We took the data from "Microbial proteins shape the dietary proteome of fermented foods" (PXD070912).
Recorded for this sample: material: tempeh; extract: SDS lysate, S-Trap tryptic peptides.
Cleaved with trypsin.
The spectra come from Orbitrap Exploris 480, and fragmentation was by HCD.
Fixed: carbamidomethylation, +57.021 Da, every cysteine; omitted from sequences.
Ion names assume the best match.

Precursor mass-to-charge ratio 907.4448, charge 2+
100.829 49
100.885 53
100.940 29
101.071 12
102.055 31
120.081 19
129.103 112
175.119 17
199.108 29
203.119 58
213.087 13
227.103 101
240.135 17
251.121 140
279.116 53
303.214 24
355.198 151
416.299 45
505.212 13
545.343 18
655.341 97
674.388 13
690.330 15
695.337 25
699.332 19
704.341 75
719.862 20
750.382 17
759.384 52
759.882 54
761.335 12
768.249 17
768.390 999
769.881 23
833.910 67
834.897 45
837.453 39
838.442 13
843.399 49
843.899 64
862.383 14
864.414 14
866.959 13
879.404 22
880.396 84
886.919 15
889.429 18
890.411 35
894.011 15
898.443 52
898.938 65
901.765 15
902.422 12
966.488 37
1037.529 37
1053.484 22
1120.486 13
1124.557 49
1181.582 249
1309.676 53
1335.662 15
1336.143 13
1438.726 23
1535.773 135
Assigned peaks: 303.214 y2 +RK, 416.299 y3 +L, 545.343 y4 +E, 674.388 y5 +E, 837.453 y6 +Y, 966.488 y7 +E, 1037.529 y8 +A, 1124.557 y9 +S, 1181.582 y10 +G, 1309.676 y11 +K, 655.341 y11^2, 1438.726 y12 +E, 719.862 y12^2, 1535.773 y13 +P, 768.390 y13^2, 833.910 y14^2 +M, 279.116 b2 +FM, 505.212 b4 +PE, 690.330 b6 +KG, 129.103 y1-18, 759.384 y13-18^2, 759.882 y13-17^2, 251.121 a2, 898.443 precursor-18^2, 898.938 precursor-17^2, 199.108 int PE-28, 227.103 int PE, 355.198 int PEK, 102.055 E immonium, 120.081 F immonium
Suggested sequence: FMPEKGSAEYEELRK, secure, 99%
Mass error: +1.9 ppm; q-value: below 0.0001; Precursor neutral mass: 1812.875 Da; Residues whose order the peaks leave open: R14-K15